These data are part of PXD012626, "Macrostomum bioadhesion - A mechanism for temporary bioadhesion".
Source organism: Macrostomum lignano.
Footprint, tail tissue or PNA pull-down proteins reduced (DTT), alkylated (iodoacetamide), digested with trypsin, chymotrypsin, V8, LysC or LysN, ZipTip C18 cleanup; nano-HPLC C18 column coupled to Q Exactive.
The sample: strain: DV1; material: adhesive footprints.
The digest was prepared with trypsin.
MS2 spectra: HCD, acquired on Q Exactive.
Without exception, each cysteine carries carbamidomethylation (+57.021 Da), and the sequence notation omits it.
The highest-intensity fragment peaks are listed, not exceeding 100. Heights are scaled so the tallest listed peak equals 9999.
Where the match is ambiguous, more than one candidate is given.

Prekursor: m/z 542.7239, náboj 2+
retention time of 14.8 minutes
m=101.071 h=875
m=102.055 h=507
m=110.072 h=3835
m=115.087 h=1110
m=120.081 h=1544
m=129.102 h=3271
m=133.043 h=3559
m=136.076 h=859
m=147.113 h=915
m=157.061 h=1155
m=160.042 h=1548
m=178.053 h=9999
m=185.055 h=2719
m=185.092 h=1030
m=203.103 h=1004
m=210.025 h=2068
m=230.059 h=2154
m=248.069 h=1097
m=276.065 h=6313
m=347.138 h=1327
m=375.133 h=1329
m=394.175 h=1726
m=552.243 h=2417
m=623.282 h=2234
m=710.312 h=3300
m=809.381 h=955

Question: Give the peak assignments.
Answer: 147.113 -> y1; 394.175 -> y3; 552.243 -> y5; 623.282 -> y6; 710.312 -> y7; 809.381 -> y8; 276.065 -> b2; 375.133 -> b3; 129.102 -> y1-H2O; 133.043 -> a1; 248.069 -> a2; 347.138 -> a3

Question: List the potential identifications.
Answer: CDVSAGTCSK
Certainty: confident, 99%

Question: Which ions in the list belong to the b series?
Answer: b2 and b3.

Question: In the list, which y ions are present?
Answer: y1, y3, y5, y6, y7 and y8.